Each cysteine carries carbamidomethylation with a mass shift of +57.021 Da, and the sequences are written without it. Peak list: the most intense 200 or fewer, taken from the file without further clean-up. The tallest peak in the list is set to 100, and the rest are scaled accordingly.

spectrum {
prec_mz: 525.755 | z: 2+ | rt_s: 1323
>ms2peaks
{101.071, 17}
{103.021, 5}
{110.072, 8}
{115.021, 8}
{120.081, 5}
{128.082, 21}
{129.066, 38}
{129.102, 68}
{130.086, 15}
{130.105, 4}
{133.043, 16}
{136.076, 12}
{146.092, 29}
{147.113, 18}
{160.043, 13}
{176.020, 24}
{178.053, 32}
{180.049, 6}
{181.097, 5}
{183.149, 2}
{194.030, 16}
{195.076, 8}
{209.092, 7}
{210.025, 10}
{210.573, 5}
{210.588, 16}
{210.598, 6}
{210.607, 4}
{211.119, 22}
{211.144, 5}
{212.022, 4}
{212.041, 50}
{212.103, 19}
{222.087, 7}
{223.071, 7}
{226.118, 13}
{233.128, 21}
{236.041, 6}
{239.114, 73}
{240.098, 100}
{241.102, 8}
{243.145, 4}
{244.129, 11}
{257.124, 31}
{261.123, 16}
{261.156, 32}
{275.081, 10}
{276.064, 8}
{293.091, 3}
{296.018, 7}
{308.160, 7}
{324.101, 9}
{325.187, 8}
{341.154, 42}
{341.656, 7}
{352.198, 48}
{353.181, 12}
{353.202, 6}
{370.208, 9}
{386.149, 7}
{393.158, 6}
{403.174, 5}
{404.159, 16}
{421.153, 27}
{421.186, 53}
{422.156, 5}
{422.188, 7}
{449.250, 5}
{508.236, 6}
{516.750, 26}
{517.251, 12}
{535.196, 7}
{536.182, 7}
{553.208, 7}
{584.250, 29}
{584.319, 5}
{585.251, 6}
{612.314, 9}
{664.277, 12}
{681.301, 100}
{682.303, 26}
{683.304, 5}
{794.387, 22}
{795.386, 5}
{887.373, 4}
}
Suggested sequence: QQLPYCNK
Certainty: very high, 99%
Other contenders: none found
Elemental formula: C45H71N13O14S | Calculated monoisotopic mass: 1049.4964 Da | Backbone bonds with an ion: 6 of 7 | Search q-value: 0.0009 | Protein: GON domain-containing protein (A0A1I8G1P9) | Position in protein: 2421-2428 | Protein's organism: Macrostomum lignano | Precursor neutral mass: 1049.495 Da | Stretches of unproven order: none
Fragment matches:
mz,ion
240.098,b2-NH3+
681.301,y5+
239.114,b2-H2O+
129.102,y1-H2O+
421.186,y3+
352.198,b3-H2O+
341.154,y5++
261.156,y2+
257.124,b2+
584.250,y4+
421.153,int. PYC
516.750,precursor-H2O++
682.303,y5+ iso1
794.387,y6+
233.128,int. PY-CO
147.113,y1+
101.071,a1+
261.123,int. PY
133.043,imm. C(cam)
404.159,y3-NH3+
130.086,y1-NH3+
353.181,b3-NH3+
517.251,precursor-H2O++ iso1
136.076,imm. Y
664.277,y5-NH3+
244.129,y2-NH3+
275.081,int. CN
612.314,b5-H2O+
370.208,b3+
324.101,int. YC
241.102,b2-NH3+ iso1
341.656,y5++ iso1
535.196,int. PYCN
422.188,y3+ iso1
585.251,y4+ iso1
353.202,b3-H2O+ iso1
795.386,y6+ iso1
683.304,y5+ iso2
422.156,int. PYC iso1
211.144,int. LP
403.174,y3-H2O+
449.250,b4-H2O+
130.105,y1-H2O+ iso1
887.373,b7-NH3+
243.145,y2-H2O+
183.149,int. LP-CO

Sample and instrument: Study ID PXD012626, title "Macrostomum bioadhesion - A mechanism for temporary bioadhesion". The sample under study is from Macrostomum lignano. Experimental condition: strain: DV1; material: adhesive footprints. The protein sample was treated with trypsin for digestion. Mass spectrometer Q Exactive, fragmentation HCD.